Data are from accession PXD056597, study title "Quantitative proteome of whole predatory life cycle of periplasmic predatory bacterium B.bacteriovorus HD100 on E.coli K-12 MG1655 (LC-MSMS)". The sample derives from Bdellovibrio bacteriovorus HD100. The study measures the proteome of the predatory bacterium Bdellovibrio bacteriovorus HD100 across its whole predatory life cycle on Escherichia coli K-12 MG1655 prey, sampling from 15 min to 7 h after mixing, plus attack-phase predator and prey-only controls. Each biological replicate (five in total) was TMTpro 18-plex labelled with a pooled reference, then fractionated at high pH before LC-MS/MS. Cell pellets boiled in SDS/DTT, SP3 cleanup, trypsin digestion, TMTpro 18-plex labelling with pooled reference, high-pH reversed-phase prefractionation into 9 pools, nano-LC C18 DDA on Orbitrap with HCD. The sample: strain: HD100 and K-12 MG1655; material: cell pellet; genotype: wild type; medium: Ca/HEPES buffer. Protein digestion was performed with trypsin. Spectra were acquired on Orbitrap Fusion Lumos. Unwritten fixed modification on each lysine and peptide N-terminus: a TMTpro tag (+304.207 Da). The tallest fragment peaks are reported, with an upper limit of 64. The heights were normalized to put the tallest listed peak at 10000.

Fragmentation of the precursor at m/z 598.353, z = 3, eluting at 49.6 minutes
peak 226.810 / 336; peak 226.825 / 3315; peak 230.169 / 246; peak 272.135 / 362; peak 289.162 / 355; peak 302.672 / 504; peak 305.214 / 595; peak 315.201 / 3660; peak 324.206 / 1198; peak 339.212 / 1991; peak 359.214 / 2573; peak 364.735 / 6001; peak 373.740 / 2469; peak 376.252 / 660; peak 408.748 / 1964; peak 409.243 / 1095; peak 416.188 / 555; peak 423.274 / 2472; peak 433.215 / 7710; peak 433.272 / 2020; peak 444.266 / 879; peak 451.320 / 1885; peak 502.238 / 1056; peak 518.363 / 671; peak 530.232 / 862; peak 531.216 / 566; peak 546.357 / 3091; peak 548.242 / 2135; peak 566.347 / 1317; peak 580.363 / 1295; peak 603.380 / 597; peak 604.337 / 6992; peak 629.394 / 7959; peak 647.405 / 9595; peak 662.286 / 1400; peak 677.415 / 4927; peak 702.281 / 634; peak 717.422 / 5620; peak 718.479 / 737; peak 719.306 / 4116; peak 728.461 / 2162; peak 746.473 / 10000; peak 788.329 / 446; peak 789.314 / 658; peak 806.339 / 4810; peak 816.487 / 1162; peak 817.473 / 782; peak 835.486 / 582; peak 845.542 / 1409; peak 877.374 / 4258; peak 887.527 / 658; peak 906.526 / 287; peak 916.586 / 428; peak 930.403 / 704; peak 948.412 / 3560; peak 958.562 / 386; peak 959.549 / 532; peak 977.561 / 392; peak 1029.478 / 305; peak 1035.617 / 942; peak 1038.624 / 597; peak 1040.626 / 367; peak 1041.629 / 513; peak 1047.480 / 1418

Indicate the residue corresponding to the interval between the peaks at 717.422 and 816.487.
The match is valine (V): gap 99.065, residue mass 99.068.

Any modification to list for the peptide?
No modifications to list.

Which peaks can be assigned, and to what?
451.320 y1 +K; 580.363 y2 +E; 677.415 y3 +P; 339.212 y3^2+; 835.486 y5 +GT; 906.526 y6 +A; 977.561 y7 +A; 604.337 b4; 717.422 b5 +I; 816.487 b6 +V; 887.527 b7 +A; 958.562 b8 +A; 817.473 y5-H2O; 409.243 y5-H2O^2+; 959.549 y7-H2O; 305.214 tag ion

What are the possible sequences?
GGGQIVAAGTPEK
Posterior probability: 0.99
Next best: n/a

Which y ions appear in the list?
y1, y2, y3, y5, y6 and y7.

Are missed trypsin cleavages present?
Count: 0.